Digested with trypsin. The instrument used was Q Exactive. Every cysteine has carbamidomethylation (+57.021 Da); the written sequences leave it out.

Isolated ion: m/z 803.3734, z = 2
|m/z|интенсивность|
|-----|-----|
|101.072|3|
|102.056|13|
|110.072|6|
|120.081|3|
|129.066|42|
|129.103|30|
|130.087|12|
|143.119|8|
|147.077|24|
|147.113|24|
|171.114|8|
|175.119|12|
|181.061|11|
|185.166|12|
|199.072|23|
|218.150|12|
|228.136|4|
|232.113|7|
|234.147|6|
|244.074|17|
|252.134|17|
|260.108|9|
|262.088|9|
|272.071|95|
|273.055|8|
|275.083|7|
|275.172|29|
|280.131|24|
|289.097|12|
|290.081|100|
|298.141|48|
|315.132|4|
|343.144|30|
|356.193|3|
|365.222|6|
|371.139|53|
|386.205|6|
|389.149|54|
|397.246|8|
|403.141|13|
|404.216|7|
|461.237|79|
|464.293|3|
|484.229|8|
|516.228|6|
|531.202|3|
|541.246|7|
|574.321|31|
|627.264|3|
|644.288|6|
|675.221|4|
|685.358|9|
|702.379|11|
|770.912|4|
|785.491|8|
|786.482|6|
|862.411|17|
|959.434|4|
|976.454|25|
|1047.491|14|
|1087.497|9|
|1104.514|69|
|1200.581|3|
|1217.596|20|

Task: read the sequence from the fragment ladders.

In neutral form, the 2+ precursor at m/z 803.3734 has a mass of 1604.732 Da.

y-ion series, C-terminus onward, starting at 19.018 (water plus a proton):
y1 147.113: +128.095 = K
y2 218.150: +71.037 = A
y3 275.172: +57.022 = G
y4 404.216: +129.044 = E
y5 461.237: +57.021 = G
y6 574.321: +113.084 = L/I
y7 702.379: +128.058 = Q
y8 862.411: +160.032 = C(+57.02)
y9 976.454: +114.043 = N
y10 1047.491: +71.037 = A
y11 1104.514: +57.023 = G
y12 1217.596: +113.082 = L/I
Interval from the last y ion to the full peptide (MH+): 388.14 = a gap, not read here

b series from the N-terminal end, starting value H+ (1.007):
b2 290.081: +289.074 = a gap, perhaps C(+57.02) + E
b3 389.149: +99.068 = V

The steps fix [289.074 Da]VLGANCQLGEGAK, where a mass stands for residues that they leave open. L = Leu or Ile.

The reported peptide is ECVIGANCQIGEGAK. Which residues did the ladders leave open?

EC(+57.02) accounts for the 289.074 gap (calc. 289.073).
The peptide's calculated mass is 1604.729 Da.

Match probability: 0.99
What each peak is: [(101.072, "imm. Q"), (102.056, "a1"), (129.066, "int. GA"), (129.103, "y1-H2O"), (130.087, "y1-NH3"), (143.119, "int. IG-CO"), (147.113, "y1"), (171.114, "int. IG"), (218.150, "y2"), (232.113, "int. CV-CO"), (260.108, "int. CV"), (262.088, "a2"), (272.071, "b2-H2O"), (275.083, "int. NC"), (275.172, "y3"), (289.097, "int. CQ"), (290.081, "b2"), (315.132, "int. GEGA"), (356.193, "int. IGAN"), (371.139, "b3-H2O"), (386.205, "y4-H2O"), (389.149, "b3"), (403.141, "int. NCQ"), (404.216, "y4"), (461.237, "y5"), (516.228, "int. NCQI"), (541.246, "b5-H2O"), (574.321, "y6"), (685.358, "y7-NH3"), (702.379, "y7"), (862.411, "y8"), (959.434, "y9-NH3"), (976.454, "y9"), (1047.491, "y10"), (1104.514, "y11"), (1200.581, "y12-NH3"), (1217.596, "y12")]